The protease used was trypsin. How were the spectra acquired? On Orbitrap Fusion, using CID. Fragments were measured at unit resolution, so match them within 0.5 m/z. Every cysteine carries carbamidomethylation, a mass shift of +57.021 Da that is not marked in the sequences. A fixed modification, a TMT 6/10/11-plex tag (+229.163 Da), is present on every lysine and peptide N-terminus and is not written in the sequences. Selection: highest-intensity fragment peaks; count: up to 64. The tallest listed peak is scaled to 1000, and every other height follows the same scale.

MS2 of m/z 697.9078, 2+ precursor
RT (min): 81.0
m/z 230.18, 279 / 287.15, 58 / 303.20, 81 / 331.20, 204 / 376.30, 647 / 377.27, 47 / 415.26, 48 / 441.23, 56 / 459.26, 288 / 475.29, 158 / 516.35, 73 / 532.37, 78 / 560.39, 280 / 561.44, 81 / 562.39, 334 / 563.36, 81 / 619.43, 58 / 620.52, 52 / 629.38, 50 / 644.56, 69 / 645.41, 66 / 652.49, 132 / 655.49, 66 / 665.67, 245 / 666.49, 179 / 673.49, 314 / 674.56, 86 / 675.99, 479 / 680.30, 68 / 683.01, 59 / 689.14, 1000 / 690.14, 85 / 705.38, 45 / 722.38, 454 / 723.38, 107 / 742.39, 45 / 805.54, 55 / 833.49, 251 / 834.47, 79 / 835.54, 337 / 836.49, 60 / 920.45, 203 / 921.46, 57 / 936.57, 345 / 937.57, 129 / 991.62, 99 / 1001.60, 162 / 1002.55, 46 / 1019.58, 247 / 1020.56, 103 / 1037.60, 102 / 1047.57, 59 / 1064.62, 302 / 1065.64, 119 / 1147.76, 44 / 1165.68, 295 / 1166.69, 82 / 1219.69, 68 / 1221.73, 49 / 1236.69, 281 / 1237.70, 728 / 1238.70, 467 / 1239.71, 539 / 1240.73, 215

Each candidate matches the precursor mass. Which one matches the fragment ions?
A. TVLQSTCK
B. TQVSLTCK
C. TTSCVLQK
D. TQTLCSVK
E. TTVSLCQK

Which one? D, TQTLCSVK. The b and y ions that match come to 5 for A, 8 for B, 5 for C, 15 for D and 5 for E.

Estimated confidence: secure
Peak labels:
m/z 689.14: precursor-H2O++
m/z 376.30: y1+
m/z 722.38: y4+
m/z 936.57: y6+
m/z 835.54: y5+
m/z 562.39: y3+
m/z 673.49: b4+
m/z 1064.62: y7+
m/z 459.26: b2+
m/z 560.39: b3+
m/z 833.49: b5+
m/z 1019.58: b7+
m/z 331.20: b1+
m/z 920.45: b6+
m/z 1001.60: b7-H2O+
m/z 475.29: y2+
m/z 937.57: y6+ isotope
m/z 1065.64: y7+ isotope
m/z 723.38: y4+ isotope
m/z 1020.56: b7+ isotope
m/z 991.62: a7+
m/z 674.56: b4+ isotope
m/z 561.44: b3+ isotope
m/z 563.36: y3+ isotope
m/z 303.20: a1+
m/z 834.47: b5+ isotope
m/z 532.37: a3+
m/z 655.49: b4-H2O+
m/z 836.49: y5+ isotope
m/z 1047.57: y7-NH3+
m/z 921.46: b6+ isotope
m/z 441.23: b2-H2O+
m/z 805.54: a5+
m/z 377.27: y1+ isotope
m/z 705.38: y4-NH3+